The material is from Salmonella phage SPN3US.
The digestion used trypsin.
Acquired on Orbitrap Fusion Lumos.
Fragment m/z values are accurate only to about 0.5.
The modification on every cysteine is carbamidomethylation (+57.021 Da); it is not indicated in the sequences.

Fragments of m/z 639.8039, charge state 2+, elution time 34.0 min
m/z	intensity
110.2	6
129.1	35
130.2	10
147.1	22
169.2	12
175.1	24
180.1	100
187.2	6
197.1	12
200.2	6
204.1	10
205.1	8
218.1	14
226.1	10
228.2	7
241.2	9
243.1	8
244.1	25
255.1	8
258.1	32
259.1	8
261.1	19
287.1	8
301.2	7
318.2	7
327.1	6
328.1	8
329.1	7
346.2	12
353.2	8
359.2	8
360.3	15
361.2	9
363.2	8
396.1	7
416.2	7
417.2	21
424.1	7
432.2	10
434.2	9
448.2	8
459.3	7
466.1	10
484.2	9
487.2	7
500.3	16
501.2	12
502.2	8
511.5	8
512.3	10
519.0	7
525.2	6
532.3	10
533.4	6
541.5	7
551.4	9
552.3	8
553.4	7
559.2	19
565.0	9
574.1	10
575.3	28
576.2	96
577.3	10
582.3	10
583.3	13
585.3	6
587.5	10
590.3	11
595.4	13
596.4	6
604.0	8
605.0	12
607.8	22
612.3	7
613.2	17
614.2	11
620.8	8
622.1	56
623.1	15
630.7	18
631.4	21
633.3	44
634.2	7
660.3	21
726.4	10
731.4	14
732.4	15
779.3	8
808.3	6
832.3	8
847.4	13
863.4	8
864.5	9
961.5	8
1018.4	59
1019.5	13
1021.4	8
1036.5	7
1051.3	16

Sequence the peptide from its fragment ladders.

Precursor m/z 639.8039 at 2+ works out to 1277.593 Da neutral mass.

y ions read from the C-terminal end; the starting point is water plus a proton (19.018):
y1 147.1: +128.1 = K/Q
y2 218.1: +71.0 = A
y3 346.2: +128.1 = K/Q
y4 417.2: +71.0 = A
y5 532.3: +115.1 = D
y6 633.3: +101.0 = T
y7 732.4: +99.1 = V
y8 847.4: +115.0 = D
y9 961.5: +114.1 = N
y10 1018.4: +56.9 = G
Delta mass, final y ion to intact peptide (MH+): 260.2 = possibly E + M, or F + L/I, or L/I + M(+15.99), or P + Y (order not shown)

b series, N-terminal end first, starting from the mass of a proton (1.007):
b2 261.1: +260.1 = possibly E + M, or F + L/I, or L/I + M(+15.99), or P + Y (order not shown)
b3 318.2: +57.1 = G
b4 432.2: +114.0 = N

Combined: (260.1 Da)GNDVTDA(K/Q)A(K/Q). These steps give only the mass of each gap.

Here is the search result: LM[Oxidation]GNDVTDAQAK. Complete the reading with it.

260.1 Da is LM[Oxidation], whose residues add up to 260.119.
Calculated mass 1277.592 Da; observed 1277.593 Da.

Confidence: very strong, 99%
Peak annotations: 1018.4 y10 | 633.3 y6 | 129.1 y1-H2O | 147.1 y1 | 417.2 y4 | 261.1 b2 | 630.7 precursor-H2O^2 | 732.4 y7 | 218.1 y2 | 847.4 y8 | 1019.5 y10+i | 583.3 y11^2 | 346.2 y3 | 532.3 y5 | 432.2 b4 | 243.1 b2-H2O | 328.1 y3-H2O | 961.5 y9 | 318.2 b3 | 634.2 y6+i | 200.2 y2-H2O